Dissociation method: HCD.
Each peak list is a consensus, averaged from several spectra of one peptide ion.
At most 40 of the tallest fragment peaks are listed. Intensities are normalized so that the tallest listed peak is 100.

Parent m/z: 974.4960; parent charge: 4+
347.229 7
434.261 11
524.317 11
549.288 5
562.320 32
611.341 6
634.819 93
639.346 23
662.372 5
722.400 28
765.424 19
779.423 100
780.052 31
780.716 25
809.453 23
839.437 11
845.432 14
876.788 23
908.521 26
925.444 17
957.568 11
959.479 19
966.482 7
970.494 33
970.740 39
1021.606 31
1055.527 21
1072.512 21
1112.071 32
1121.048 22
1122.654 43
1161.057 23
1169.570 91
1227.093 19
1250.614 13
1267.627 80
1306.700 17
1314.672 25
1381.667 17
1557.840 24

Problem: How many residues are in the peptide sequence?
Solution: Peptide length = 39 residues.

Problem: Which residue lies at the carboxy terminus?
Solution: Lysine, i.e. K.

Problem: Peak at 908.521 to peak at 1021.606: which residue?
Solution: Delta = 113.085; match: leucine or isoleucine (L/I) (residue mass 113.084).

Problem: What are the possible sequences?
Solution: {"KGGPLADGIVITPSHNPPEDGGIKYNPPNGGPADTNVTK": "secure, 99%"}

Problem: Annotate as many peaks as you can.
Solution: 347.229 y3, 562.320 y5, 845.432 y8, 959.479 y10, 1267.627 y13, 1381.667 y14, 1072.512 y21(2+), 1121.048 y22(2+), 1169.570 y23(2+), 780.052 y23(3+), 524.317 b6, 639.346 b7, 809.453 b9, 908.521 b10, 1021.606 b11, 1122.654 b12, 722.400 b15(2+), 1557.840 b16, 779.423 b16(2+), 1055.527 b22(2+), 1112.071 b23(2+), 1314.672 b26(2+), 876.788 b26(3+), 1250.614 y13-NH3, 1161.057 y23-NH3(2+)

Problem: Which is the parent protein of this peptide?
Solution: Phosphoglucomutase (pgm, P36938), residues 133 to 171.

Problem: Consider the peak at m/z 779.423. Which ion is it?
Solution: m/z 779.423: b16(2+), the first 16 residues (KGGPLADGIVITPSHN), charge 2+.

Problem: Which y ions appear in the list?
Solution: y3, y5, y8, y10, y13, y14, y21, y22 and y23.

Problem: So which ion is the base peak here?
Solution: The identity of the m/z 779.423 peak is b16(2+): the first 16 residues (KGGPLADGIVITPSHN), charge 2+.